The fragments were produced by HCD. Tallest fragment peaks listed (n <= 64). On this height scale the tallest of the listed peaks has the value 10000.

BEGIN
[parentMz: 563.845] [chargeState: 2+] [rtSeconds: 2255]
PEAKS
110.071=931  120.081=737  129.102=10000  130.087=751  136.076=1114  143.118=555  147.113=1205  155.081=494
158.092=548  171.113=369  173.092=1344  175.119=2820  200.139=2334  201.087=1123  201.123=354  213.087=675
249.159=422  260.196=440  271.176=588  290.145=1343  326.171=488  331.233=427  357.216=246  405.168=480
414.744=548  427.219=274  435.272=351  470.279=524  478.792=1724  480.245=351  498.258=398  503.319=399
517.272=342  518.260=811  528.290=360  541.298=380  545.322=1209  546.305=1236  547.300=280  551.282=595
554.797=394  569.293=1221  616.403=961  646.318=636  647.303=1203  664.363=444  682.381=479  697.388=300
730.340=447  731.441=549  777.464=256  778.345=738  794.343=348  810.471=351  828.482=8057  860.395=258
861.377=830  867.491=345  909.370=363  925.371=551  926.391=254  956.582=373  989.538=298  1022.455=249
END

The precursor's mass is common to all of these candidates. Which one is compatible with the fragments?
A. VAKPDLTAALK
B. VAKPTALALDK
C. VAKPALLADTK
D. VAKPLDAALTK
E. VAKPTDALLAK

VAKPDLTAALK, labeled A.

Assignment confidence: very strong
Peaks accounted for: 129.102 is y1-H2O; 130.087 is y1-NH3; 143.118 is a2; 147.113 is y1; 171.113 is b2; 260.196 is y2; 326.171 is int(PDL); 331.233 is y3; 357.216 is y7-H2O(2+); 414.744 is y8(2+); 427.219 is int(PDLT); 470.279 is y9-NH3(2+); 478.792 is y9(2+); 498.258 is int(PDLTA); 503.319 is y5; 569.293 is int(PDLTAA); 616.403 is y6; 810.471 is y8-H2O; 828.482 is y8; 867.491 is b9; 956.582 is y9